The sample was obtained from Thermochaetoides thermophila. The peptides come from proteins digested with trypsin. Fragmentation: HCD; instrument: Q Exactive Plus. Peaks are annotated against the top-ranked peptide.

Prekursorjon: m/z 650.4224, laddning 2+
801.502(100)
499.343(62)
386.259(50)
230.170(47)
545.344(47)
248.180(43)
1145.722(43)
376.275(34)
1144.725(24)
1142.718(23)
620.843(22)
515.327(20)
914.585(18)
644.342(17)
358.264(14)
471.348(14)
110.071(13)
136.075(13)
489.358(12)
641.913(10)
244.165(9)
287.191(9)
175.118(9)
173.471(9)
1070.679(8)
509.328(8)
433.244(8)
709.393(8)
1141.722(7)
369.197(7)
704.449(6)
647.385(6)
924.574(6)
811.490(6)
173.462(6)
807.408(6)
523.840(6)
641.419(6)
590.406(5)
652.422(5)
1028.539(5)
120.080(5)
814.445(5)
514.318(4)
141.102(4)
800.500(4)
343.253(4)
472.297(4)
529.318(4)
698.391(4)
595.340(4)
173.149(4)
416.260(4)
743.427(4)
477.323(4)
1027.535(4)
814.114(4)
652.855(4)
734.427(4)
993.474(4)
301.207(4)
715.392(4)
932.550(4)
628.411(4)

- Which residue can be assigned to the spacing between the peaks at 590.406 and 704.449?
  Peak-to-peak difference 114.043; matches asparagine (N), residue mass 114.043.

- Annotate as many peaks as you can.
  whole tag: 230.17
b1: 287.19
a2: 358.26
y1: 376.28
b2: 386.26
a3: 471.35
y2: 489.36
b3: 499.34
y3: 590.41
p-H2O²⁺: 641.42
p-NH3²⁺: 641.91
y4: 704.45
y5: 801.50
b6: 811.49
y6: 914.59
b7: 924.57

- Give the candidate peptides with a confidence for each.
  [+229.1629]-GVIPNTLK[+229.1629]
Probability correct: 99%